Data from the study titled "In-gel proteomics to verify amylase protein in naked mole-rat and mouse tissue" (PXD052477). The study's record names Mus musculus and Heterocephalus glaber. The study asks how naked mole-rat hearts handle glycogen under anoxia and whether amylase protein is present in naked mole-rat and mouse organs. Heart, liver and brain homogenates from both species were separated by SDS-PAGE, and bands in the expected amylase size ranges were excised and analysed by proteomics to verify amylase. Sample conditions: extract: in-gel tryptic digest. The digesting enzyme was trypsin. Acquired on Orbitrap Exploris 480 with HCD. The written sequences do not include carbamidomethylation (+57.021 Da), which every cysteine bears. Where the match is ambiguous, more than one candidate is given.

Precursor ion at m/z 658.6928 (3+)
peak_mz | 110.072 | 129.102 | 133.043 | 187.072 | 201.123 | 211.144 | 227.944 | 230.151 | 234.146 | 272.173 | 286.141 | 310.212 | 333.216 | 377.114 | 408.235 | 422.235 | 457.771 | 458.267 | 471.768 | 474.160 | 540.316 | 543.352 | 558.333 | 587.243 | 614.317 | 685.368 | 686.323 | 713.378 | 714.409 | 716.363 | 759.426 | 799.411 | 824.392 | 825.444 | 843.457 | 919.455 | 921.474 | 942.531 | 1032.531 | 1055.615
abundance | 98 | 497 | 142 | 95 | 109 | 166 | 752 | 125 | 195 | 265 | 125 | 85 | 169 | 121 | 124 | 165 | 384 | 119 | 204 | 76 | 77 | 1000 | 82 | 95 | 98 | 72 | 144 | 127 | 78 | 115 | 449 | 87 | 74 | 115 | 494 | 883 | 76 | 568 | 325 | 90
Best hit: TKAKEVGEVLCTDPLVSK
Certainty: 0.99
Modifications: only the fixed ones
Elemental formula: C85H148N22O29S
Cleavages seen: 10 of 17
Precursor neutral mass: 1973.057 Da
Order not shown by the fragments: T1-K2, A3-E5, V6-G7, T12-D13, P14-L15, S17-K18
Annotation: 234.15 [y2], 333.22 [y3], 543.35 [y5], 759.43 [y7], 919.46 [y8], 1032.53 [y9], 230.15 [b2], 558.33 [b5], 714.41 [b7], 843.46 [b8], 422.24 [b8^2], 942.53 [b9], 471.77 [b9^2], 1055.62 [b10], 716.36 [b13^2], 129.10 [y1-H2O], 540.32 [b5-H2O], 825.44 [b8-H2O], 187.07 [GE internal], 211.14 [PL internal], 286.14 [EVG internal], 310.21 [PLV internal], 377.11 [CTD internal], 133.04 [immonium C(cam)]